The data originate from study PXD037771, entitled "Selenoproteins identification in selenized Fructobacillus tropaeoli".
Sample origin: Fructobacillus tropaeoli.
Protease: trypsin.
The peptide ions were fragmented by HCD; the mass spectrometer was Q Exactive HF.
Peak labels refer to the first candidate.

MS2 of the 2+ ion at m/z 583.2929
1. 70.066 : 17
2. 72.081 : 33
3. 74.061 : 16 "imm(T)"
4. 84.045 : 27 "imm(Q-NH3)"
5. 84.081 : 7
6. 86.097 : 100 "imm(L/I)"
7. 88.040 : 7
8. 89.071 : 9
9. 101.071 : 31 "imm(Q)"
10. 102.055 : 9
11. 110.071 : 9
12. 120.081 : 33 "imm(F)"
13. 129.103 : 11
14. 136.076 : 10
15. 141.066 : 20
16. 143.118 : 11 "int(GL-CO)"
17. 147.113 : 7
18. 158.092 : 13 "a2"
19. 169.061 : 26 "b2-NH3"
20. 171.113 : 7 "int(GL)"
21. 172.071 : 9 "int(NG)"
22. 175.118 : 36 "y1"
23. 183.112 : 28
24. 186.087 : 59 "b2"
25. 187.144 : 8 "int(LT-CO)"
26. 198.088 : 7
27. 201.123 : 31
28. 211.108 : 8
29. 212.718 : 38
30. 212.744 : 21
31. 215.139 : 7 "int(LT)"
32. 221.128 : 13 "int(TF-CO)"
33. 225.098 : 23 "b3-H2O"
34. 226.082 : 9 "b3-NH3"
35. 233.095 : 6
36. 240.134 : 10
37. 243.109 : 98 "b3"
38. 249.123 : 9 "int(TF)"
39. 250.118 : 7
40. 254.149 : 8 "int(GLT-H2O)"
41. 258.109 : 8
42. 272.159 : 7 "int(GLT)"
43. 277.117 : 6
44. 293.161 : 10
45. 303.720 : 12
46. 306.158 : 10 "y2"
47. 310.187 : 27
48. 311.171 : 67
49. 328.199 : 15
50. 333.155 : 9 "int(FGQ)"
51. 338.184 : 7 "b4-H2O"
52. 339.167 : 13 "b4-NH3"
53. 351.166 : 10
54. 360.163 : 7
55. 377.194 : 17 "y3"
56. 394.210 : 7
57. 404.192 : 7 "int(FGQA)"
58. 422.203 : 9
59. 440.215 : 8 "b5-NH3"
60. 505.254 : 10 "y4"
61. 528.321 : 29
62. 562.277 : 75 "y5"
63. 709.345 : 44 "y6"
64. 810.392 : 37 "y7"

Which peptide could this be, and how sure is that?
ANGLTFGQAMR
P(correct): 0.99
Next best: nothing close

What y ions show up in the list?
y1, y2, y3, y4, y5, y6 and y7.

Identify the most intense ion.
The peak at m/z 86.097 belongs to imm(L/I), i.e. the immonium ion of leucine or isoleucine.